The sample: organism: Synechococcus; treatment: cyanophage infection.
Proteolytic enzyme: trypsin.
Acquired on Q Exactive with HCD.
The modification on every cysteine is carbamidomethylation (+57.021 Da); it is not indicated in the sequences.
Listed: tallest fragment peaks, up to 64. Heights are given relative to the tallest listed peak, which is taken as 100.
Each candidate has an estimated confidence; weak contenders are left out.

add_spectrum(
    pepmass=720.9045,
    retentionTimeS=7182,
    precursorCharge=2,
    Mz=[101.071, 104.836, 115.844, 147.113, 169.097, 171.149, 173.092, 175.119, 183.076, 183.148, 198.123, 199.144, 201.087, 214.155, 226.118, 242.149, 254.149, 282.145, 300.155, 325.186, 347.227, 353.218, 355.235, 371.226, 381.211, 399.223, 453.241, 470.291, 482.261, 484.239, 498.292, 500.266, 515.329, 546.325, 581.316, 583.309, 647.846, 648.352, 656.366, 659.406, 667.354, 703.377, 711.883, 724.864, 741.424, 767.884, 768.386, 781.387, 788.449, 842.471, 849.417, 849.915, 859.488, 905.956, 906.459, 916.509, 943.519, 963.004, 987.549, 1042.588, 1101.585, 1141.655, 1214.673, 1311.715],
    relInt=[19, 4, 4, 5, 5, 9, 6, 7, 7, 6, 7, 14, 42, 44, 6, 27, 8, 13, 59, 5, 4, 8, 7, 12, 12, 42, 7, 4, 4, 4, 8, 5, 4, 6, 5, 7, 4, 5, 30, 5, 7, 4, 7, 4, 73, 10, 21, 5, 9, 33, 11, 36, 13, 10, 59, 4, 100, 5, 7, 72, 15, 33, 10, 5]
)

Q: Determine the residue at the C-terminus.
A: Arginine, i.e. R.

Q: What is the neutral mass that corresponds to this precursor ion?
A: Neutral mass = 2 × (m/z − 1.00728) = 1439.794 Da.

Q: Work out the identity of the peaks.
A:
m/z 943.519: y9
m/z 741.424: y7
m/z 1042.588: y10
m/z 300.155: b3
m/z 399.223: b4
m/z 201.087: b2
m/z 842.471: y8
m/z 1141.655: y11
m/z 242.149: VAA internal
m/z 199.144: VV internal
m/z 282.145: b3-H2O
m/z 381.211: b4-H2O
m/z 371.226: a4
m/z 171.149: VV-CO internal
m/z 498.292: b5
m/z 183.076: b2-H2O
m/z 175.119: y1
m/z 173.092: a2
m/z 515.329: y5

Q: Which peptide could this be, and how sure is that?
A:
1. EAVVVTTPEVAAVR, near certain, 99%